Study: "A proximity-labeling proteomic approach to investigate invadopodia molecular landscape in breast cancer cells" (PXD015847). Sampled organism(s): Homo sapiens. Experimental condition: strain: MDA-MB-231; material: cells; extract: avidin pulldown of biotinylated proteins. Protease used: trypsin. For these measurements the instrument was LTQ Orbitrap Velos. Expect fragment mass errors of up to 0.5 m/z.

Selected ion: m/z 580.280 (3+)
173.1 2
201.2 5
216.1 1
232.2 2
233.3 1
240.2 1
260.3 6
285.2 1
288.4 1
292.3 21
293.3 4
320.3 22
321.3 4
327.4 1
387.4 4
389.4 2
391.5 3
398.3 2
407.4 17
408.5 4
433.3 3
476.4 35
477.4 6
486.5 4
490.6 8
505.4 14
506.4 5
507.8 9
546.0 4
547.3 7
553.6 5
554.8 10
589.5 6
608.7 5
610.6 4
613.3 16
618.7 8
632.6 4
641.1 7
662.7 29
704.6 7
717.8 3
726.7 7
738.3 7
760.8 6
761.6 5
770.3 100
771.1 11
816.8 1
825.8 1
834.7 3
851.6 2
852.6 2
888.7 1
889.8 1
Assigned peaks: 389.4 y3 +TLR; 476.4 y4 +S; 589.5 y5 +I; 704.6 y6 +D; 851.6 y7 +M(ox); 490.6 y8^2 +K; 554.8 y9^2 +E; 618.7 y10^2 +Q; 662.7 y11^2 +S; 770.3 y13^2 +SQ; 201.2 b2 +AE; 632.6 b11^2; 507.8 y13-H2O^3; 613.3 b6-H2O; 260.3 a3; 477.4 y4 13C
Leading candidate: AESQSQEKM(ox)DISTLR (99%)
Modifications: oxidation on M9 | Monoisotopic mass: 1737.8203 Da | Intensity explained: 56% | Cleavages seen: 10 of 14 | Protein: SH3 and PX domain-containing protein 2A (SH3PXD2A, Q5TCZ1) | Taxon: Homo sapiens | Observed mass: 1737.818 Da